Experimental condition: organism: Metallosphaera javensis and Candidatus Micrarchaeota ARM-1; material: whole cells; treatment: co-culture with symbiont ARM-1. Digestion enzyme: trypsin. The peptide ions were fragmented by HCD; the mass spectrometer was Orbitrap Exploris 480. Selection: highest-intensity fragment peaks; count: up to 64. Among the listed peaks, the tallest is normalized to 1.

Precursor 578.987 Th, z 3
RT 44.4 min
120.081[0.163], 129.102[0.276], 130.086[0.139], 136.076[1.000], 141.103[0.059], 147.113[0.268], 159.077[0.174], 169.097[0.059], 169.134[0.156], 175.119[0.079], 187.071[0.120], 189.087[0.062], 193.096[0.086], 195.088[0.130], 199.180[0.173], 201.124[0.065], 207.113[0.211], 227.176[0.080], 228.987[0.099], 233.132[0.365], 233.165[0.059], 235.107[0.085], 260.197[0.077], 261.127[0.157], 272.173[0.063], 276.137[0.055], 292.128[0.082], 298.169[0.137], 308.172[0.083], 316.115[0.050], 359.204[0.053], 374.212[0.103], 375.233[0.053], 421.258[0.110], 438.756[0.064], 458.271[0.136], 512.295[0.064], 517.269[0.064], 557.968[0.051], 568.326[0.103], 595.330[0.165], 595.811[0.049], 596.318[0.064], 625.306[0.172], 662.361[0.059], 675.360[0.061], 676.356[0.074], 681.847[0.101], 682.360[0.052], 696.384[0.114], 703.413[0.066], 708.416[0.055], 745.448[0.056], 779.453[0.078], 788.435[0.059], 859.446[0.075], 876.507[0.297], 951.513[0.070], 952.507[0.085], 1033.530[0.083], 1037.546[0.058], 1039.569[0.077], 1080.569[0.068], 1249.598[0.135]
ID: HGIIFQYPAIHVSPR
Certainty: 99%
Close rivals: none found
Molecular formula: C82H123N23O19; Calculated monoisotopic mass: 1733.9366 Da; Bonds covered: 13 of 14; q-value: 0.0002; Observed mass: 1733.939 Da
Peak identities:
120.081,imm F
136.076,imm Y
175.119,y(1)
195.088,b(2)
272.173,y(2)
298.169,y(5)^2
308.172,b(3)
359.204,y(3)
421.258,b(4)
438.756,y(8)^2
458.271,y(4)
568.326,b(5)
595.330,y(5)
696.384,b(6)
708.416,y(6)
779.453,y(7)
859.446,b(7)
876.507,y(8)
1039.569,y(9)